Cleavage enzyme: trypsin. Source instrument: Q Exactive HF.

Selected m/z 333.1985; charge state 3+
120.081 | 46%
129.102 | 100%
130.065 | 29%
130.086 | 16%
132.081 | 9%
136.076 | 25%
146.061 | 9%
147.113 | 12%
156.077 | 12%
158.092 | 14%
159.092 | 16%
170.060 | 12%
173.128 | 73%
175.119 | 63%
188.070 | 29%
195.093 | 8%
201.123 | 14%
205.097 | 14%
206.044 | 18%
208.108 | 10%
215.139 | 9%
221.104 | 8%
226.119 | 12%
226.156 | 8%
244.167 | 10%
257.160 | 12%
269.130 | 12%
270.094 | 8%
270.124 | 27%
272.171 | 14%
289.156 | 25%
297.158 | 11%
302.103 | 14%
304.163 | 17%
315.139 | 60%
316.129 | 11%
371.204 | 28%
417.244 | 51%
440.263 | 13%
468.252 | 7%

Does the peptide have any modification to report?
No modification to report.

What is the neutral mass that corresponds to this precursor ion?
In daltons, 996.574, from (m/z − 1.00728) × 3.

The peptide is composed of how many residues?
Number of residues: 9.

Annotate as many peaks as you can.
y1 +R (175.119), y2 +E (304.163), y3 +I (417.244), b3 +GAK (257.160), b4 +N (371.204), b5 +P (468.252), y1-NH3 (158.092), b3-H2O(2+) (120.081), b5-NH3(2+) (226.119), a5 (440.263)

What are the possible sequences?
GAKNPLIER
Match confidence: very high, 99%

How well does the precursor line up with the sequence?
A theoretical m/z of 333.1978 puts the error at +2.0 ppm.